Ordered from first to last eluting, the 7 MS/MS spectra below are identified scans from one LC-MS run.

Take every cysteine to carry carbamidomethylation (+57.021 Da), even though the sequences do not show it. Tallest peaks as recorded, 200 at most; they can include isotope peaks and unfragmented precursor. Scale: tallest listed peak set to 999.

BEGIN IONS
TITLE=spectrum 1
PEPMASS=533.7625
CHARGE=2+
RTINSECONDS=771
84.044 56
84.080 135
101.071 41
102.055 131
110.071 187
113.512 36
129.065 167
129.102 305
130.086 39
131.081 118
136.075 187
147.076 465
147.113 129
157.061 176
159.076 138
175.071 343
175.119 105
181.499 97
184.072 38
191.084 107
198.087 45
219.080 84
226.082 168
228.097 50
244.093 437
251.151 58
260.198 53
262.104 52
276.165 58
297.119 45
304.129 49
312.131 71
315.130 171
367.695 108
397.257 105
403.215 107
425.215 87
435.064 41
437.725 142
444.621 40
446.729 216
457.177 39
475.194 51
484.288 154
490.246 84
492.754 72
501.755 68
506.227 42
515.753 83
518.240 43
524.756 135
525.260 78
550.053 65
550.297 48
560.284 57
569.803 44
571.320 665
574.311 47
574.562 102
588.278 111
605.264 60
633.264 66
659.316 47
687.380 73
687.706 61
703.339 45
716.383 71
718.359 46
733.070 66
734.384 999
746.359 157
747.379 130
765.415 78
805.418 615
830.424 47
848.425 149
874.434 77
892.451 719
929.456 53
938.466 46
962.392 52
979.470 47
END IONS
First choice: SSSAYSSHLK
Conf.: 99%
Runners-up: none
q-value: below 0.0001
Matched peaks:
- 84.080: Imm-K-NH3
- 110.071: Imm-H
- 129.102: y1-H2O
- 130.086: y1-NH3
- 131.081: SA-CO internal
- 136.075: Imm-Y
- 147.076: a2
- 147.113: y1
- 157.061: b2-H2O
- 159.076: SA internal
- 175.071: b2
- 244.093: b3-H2O
- 251.151: HL internal
- 260.198: y2
- 262.104: b3
- 312.131: SSH internal
- 315.130: b4-H2O
- 367.695: y6²⁺
- 397.257: y3
- 403.215: y7²⁺
- 425.215: SSHL internal
- 437.725: y8-H2O²⁺
- 446.729: y8²⁺
- 475.194: YSSH internal
- 484.288: y4
- 490.246: y9²⁺
- 524.756: parent-H2O²⁺
- 525.260: parent-H2O²⁺ M+1
- 571.320: y5
- 734.384: y6
- 805.418: y7
- 874.434: y8-H2O
- 892.451: y8

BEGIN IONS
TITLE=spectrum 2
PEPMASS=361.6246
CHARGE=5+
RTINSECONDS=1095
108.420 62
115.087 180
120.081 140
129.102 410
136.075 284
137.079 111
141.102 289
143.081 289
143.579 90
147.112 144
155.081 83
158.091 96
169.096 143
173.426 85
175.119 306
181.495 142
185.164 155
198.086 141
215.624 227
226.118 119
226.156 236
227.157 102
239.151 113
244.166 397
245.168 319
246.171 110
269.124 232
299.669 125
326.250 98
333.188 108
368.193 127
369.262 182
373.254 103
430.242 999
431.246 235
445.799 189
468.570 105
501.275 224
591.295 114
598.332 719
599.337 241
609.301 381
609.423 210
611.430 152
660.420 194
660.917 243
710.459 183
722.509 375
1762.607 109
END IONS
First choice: AAGSVVLVRPKKPAPASR
Conf.: 90%
Runners-up: none
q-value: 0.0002
Matched peaks:
- 115.087: a2
- 141.102: PA-CO internal
- 143.081: b2
- 158.091: y1-NH3
- 169.096: PA internal
- 175.119: y1
- 215.624: y4²⁺
- 226.156: PK internal
- 269.124: b4-H2O
- 299.669: y6²⁺
- 333.188: y3
- 368.193: b5-H2O
- 369.262: LVR internal
- 430.242: y4
- 431.246: y4 M+1
- 501.275: y5
- 598.332: y6
- 599.337: y6 M+1
- 660.420: y12²⁺
- 660.917: y12²⁺ M+1

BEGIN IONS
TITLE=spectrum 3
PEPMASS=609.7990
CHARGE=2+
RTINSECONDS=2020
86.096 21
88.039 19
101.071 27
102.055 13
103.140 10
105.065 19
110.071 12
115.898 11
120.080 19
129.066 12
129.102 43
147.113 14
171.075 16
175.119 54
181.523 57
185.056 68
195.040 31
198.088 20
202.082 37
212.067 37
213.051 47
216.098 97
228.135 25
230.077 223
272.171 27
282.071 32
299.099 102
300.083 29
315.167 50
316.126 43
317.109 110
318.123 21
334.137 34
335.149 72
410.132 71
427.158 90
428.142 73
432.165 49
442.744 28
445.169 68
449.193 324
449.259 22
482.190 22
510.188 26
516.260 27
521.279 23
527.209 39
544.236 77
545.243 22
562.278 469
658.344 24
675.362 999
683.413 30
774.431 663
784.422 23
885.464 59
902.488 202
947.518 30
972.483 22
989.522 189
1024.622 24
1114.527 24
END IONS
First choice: DNSQVLINCR
Conf.: 99%
Runners-up: none
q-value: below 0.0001
Matched peaks:
- 86.096: Imm-L/I
- 88.039: a1
- 101.071: Imm-Q
- 175.119: y1
- 198.088: SQ-H2O internal
- 202.082: a2
- 212.067: b2-H2O
- 213.051: b2-NH3
- 216.098: SQ internal
- 228.135: QV internal
- 230.077: b2
- 299.099: b3-H2O
- 300.083: b3-NH3
- 315.167: SQV internal
- 317.109: b3
- 318.123: y2-NH3
- 335.149: y2
- 427.158: b4-H2O
- 428.142: b4-NH3
- 432.165: y3-NH3
- 445.169: b4
- 449.193: y3
- 527.209: b5-NH3
- 544.236: b5
- 545.243: b5 M+1
- 562.278: y4
- 675.362: y5
- 774.431: y6
- 885.464: y7-NH3
- 902.488: y7
- 989.522: y8

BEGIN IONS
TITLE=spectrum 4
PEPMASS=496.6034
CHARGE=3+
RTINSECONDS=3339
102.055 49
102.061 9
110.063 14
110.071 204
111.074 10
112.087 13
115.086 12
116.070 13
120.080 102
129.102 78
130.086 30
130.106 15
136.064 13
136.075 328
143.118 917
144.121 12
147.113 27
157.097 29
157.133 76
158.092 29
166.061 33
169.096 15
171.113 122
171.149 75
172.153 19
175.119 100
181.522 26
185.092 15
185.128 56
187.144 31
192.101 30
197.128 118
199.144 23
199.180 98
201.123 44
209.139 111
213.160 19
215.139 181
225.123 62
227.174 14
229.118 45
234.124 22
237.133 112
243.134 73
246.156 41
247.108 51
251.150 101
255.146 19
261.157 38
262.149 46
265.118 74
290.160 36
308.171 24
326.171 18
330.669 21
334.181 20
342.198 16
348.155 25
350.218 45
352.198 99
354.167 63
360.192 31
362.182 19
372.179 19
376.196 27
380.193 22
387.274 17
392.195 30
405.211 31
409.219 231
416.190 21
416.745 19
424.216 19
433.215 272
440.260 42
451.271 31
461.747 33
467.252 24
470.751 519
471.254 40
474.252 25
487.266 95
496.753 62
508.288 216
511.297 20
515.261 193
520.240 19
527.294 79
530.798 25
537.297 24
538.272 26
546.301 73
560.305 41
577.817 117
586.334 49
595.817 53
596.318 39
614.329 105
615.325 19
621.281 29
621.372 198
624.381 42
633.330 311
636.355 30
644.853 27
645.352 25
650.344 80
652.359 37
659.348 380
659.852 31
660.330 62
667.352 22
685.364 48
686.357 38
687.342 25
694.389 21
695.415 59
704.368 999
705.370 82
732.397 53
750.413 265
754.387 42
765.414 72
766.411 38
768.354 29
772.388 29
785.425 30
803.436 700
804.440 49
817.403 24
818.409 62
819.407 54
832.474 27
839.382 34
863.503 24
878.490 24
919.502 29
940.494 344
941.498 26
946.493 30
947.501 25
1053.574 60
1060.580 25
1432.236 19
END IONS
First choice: GIYTIHVASLGNSR
Conf.: 99%
Runners-up: none
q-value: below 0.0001
Matched peaks:
- 110.071: Imm-H
- 111.074: Imm-H M+1
- 112.087: Imm-R-NH3
- 136.075: Imm-Y
- 143.118: a2
- 144.121: a2 M+1
- 158.092: y1-NH3
- 171.113: b2
- 175.119: y1
- 187.144: TI-CO internal
- 197.128: TI-H2O internal
- 201.123: SL internal
- 209.139: HV-CO internal
- 215.139: TI internal
- 237.133: HV internal
- 247.108: YT-H2O internal
- 251.150: IH internal
- 262.149: y2
- 265.118: YT internal
- 308.171: HVA internal
- 350.218: IHV internal
- 352.198: TIH internal
- 376.196: y3
- 416.190: y4-NH3
- 433.215: y4
- 461.747: y9-H2O²⁺
- 470.751: y9²⁺
- 471.254: y9²⁺ M+1
- 515.261: YTIH internal
- 527.294: y10²⁺
- 546.301: y5
- 577.817: y11²⁺
- 633.330: y6
- 650.344: y12-H2O²⁺
- 659.348: y12²⁺
- 659.852: y12²⁺ M+1
- 667.352: b6-H2O
- 685.364: b6
- 686.357: y7-H2O
- 687.342: y7-NH3
- 704.368: y7
- 705.370: y7 M+1
- 785.425: y8-H2O
- 803.436: y8
- 804.440: y8 M+1
- 940.494: y9
- 941.498: y9 M+1
- 1053.574: y10

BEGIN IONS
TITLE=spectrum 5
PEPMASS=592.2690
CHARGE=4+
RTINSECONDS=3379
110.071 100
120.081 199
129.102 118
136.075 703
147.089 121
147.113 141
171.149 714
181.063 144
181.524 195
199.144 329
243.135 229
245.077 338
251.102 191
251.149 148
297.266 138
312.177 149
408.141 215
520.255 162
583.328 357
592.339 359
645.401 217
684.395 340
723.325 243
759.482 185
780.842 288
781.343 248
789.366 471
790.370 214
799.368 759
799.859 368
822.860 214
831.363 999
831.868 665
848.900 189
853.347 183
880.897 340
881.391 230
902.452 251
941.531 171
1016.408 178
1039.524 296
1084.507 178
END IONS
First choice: VVEDYVTDCM[Oxidation]VHLGYQEHR
Conf.: 99%
Runners-up: none
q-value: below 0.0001
Matched peaks:
- 110.071: Imm-H
- 136.075: Imm-Y
- 171.149: a2
- 199.144: b2
- 245.077: ED internal
- 251.149: HL internal
- 312.177: y2
- 408.141: EDY internal
- 520.255: y8²⁺
- 723.325: y11²⁺
- 780.842: y12²⁺
- 781.343: y12²⁺ M+1
- 789.366: y6
- 790.370: y6 M+1
- 799.368: y13-CH4SO²⁺
- 822.860: y13-NH3²⁺
- 831.363: y13²⁺
- 831.868: y13²⁺ M+1
- 848.900: y14-CH4SO²⁺
- 880.897: y14²⁺
- 881.391: y14²⁺ M+1
- 902.452: y7
- 1039.524: y8

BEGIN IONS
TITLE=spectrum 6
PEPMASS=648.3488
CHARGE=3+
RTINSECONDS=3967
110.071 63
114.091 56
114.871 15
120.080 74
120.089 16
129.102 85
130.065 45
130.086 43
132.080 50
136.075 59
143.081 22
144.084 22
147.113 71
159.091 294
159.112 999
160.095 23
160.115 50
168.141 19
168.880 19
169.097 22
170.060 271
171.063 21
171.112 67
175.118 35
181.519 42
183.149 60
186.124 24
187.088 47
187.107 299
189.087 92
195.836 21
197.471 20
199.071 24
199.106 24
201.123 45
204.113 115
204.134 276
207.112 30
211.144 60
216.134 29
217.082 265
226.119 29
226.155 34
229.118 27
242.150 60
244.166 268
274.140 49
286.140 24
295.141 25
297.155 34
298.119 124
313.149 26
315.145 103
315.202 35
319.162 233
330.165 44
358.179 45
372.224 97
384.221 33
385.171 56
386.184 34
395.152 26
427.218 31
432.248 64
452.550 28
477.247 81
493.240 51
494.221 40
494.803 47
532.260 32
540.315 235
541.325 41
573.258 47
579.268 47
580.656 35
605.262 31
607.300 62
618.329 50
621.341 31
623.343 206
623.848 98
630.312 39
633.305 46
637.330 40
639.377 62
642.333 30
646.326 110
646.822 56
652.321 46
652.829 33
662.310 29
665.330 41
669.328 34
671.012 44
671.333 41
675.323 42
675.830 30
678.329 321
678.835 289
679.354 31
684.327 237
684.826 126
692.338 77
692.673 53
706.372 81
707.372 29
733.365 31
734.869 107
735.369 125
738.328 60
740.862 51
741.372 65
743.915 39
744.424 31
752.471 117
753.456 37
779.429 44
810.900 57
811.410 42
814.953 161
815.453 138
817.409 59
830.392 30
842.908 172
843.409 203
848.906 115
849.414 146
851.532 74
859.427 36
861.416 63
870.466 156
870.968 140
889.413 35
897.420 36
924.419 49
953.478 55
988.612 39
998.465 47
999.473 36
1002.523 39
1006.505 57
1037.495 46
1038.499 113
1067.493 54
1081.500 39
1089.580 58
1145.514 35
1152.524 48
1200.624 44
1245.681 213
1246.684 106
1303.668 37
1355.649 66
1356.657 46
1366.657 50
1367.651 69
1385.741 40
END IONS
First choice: WQAALQPCHVIVPAGAPK
Conf.: 99%
Runners-up: none
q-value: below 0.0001
Matched peaks:
- 110.071: Imm-H
- 129.102: y1-H2O
- 130.086: y1-NH3
- 147.113: y1
- 159.091: Imm-W
- 160.095: Imm-W M+1
- 226.119: PAG internal
- 226.155: y2-H2O
- 244.166: y2
- 297.155: PAGA internal
- 298.119: b2-NH3
- 315.145: b2
- 315.202: y3
- 372.224: y4
- 384.221: QAAL internal
- 386.184: b3
- 395.152: PCH internal
- 494.221: PCHV internal
- 494.803: y10²⁺
- 540.315: y6
- 607.300: PCHVI internal
- 623.343: y12²⁺
- 623.848: y12²⁺ M+1
- 639.377: y7
- 642.333: parent-H2O³⁺
- 706.372: PCHVIV internal
- 707.372: PCHVIV internal M+1
- 743.915: y14²⁺
- 752.471: y8
- 779.429: y15²⁺
- 814.953: y16²⁺
- 815.453: y16²⁺ M+1
- 851.532: y9
- 870.466: y17-NH3²⁺
- 870.968: y17-NH3²⁺ M+1
- 988.612: y10
- 1245.681: y12
- 1246.684: y12 M+1
- 1385.741: b12-H2O

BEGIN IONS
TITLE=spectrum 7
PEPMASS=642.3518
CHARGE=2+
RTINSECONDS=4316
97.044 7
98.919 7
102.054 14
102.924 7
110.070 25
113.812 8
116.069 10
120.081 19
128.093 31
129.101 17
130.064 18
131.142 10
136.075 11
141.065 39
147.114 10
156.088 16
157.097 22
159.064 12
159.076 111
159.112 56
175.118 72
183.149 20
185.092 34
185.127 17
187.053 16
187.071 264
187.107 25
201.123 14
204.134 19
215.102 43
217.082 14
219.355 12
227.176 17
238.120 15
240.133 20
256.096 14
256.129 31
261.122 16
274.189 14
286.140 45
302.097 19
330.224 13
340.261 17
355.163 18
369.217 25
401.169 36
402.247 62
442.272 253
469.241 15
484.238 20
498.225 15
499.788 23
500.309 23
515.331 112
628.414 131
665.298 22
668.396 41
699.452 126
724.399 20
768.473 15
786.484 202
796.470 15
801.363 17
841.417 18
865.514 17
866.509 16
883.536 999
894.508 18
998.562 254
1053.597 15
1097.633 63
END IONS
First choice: GEVDPSALIQVR
Conf.: 99%
Runners-up: none
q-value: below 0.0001
Matched peaks:
- 102.054: Imm-E
- 157.097: PS-CO internal
- 159.076: a2
- 175.118: y1
- 185.092: PS internal
- 185.127: AL internal
- 187.071: b2
- 187.107: VD-CO internal
- 215.102: VD internal
- 227.176: LI internal
- 238.120: PSA-H2O internal
- 256.129: PSA internal
- 274.189: y2
- 286.140: b3
- 401.169: b4
- 402.247: y3
- 442.272: y8²⁺
- 498.225: b5
- 499.788: y9²⁺
- 515.331: y4
- 628.414: y5
- 699.452: y6
- 768.473: y7-H2O
- 786.484: y7
- 883.536: y8
- 998.562: y9
- 1097.633: y10

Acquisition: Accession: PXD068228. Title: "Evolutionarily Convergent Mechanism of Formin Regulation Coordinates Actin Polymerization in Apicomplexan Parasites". The sample originates from Toxoplasma gondii ME49. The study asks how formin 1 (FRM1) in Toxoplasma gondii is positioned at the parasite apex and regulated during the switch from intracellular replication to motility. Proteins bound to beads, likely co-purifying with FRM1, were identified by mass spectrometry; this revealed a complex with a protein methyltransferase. The protease here was trypsin. Acquisition was done on Orbitrap Eclipse.